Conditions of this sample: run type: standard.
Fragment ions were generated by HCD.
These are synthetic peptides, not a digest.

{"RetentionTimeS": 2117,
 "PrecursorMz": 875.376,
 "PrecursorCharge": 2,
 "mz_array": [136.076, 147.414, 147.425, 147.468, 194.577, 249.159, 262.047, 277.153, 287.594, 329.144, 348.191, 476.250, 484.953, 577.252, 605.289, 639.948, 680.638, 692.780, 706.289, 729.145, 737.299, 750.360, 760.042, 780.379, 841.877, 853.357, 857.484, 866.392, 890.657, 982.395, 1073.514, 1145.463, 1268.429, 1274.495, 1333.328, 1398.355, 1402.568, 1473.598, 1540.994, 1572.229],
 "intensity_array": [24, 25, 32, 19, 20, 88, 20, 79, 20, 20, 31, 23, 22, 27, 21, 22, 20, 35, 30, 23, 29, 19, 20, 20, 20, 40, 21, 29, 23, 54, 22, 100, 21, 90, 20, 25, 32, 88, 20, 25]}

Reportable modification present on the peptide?
No modifications to list.

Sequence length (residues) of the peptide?
Length: 14 residues.

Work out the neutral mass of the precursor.
1748.737 Da = 2 × (m/z − 1.00728).

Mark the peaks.
136.076 -> immonium Y; 249.159 -> a2; 277.153 -> b2; 329.144 -> internal AQE; 348.191 -> b3; 476.250 -> b4; 577.252 -> y5; 605.289 -> b5; 692.780 -> y11-H2O^2; 706.289 -> y6; 737.299 -> y12^2; 750.360 -> b6-H2O; 853.357 -> y7; 982.395 -> y8; 1145.463 -> y9; 1274.495 -> y10; 1402.568 -> y11; 1473.598 -> y12

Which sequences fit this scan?
LYAQEYEFEADEDK
Chance of being right: 99%